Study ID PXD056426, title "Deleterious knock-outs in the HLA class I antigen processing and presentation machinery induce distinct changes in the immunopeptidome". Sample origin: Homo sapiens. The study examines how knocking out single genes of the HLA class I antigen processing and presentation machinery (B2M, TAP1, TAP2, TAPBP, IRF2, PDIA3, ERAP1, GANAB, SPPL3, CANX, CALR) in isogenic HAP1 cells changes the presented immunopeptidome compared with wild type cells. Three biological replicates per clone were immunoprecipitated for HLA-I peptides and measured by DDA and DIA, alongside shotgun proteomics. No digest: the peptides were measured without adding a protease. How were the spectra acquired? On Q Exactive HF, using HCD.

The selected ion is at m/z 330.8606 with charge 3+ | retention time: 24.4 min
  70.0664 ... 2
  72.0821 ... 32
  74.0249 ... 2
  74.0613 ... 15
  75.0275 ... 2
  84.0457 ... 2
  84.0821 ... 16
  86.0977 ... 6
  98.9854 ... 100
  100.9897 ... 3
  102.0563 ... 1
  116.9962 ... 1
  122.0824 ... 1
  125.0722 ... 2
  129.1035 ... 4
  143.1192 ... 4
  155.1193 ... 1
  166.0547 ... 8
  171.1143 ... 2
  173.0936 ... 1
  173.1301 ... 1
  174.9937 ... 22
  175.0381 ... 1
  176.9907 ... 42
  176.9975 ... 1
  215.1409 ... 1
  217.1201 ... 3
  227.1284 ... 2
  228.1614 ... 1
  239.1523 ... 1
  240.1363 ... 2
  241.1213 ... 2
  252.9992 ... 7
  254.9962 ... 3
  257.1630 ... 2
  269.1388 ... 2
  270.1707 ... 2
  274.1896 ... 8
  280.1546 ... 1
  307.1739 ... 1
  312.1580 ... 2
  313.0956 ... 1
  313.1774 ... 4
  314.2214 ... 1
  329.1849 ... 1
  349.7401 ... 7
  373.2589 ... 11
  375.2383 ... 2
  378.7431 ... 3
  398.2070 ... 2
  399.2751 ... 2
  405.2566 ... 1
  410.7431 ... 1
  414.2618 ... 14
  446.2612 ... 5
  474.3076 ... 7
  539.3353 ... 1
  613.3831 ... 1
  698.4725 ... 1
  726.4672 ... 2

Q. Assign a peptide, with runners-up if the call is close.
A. KEASTTVRV, 0.99

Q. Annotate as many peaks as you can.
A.
- 72.0821: V immonium
- 74.0613: T immonium
- 84.0457: E-H2O immonium
- 84.0821: K-NH3 immonium
- 102.0563: E immonium
- 240.1363: b2-H2O
- 241.1213: b2-NH3
- 257.1630: y2-NH3
- 274.1896: y2
- 312.1580: b3-NH3
- 329.1849: b3
- 373.2589: y3
- 398.2070: b4-H2O
- 474.3076: y4